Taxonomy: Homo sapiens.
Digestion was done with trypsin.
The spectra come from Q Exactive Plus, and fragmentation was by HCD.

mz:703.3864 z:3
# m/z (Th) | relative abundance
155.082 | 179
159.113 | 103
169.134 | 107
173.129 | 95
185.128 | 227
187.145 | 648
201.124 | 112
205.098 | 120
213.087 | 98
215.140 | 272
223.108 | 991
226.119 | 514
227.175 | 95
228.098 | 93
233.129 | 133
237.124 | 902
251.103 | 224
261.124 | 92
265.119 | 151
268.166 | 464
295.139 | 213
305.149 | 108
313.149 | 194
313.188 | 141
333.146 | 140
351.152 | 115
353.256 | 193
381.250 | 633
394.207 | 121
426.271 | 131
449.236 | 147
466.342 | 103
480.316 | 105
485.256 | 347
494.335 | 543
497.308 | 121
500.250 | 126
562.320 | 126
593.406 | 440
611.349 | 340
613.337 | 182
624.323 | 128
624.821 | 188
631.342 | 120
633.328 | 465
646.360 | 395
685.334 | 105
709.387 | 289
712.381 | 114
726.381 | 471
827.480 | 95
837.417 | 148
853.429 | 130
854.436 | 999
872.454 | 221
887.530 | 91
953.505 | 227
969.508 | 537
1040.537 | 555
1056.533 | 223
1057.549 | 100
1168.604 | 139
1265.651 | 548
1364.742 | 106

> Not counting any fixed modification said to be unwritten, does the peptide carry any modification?
Yes, the peptide has a heavy SILAC label on R19.

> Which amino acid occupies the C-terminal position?
R (arginine).

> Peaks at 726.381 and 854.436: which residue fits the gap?
The distance between the peaks is 128.055, which fits the residue mass of glutamine (Q), 128.059.

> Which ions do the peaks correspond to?
185.128 [y1], 313.188 [y2], 426.271 [y3], 497.308 [y4], 611.349 [y5], 726.381 [y6], 854.436 [y7], 953.505 [y8], 1040.537 [y9], 1168.604 [y10], 1265.651 [y11], 633.328 [y11^2+], 251.103 [b2], 631.342 [b6], 837.417 [y7-NH3], 624.323 [y11-H2O^2+], 624.821 [y11-NH3^2+], 500.250 [b5-H2O], 613.337 [b6-H2O], 223.108 [a2], 268.166 [internal PGL], 295.139 [internal PQS-H2O], 313.149 [internal PQS], 381.250 [internal PGLL], 494.335 [internal PGLLI], 593.406 [internal PGLLIV]

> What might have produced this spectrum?
1. SYPGLLIVPQSVQDNALQR[Label:13C(6)15N(4)]: confident

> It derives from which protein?
Myotubularin-related protein 5 (SBF1, O95248), residues 1165 to 1183.

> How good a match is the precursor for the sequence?
The calculated m/z is 703.3840, so the error is +3.4 ppm.

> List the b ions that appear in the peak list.
b2 and b6.

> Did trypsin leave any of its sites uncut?
No missed cleavages.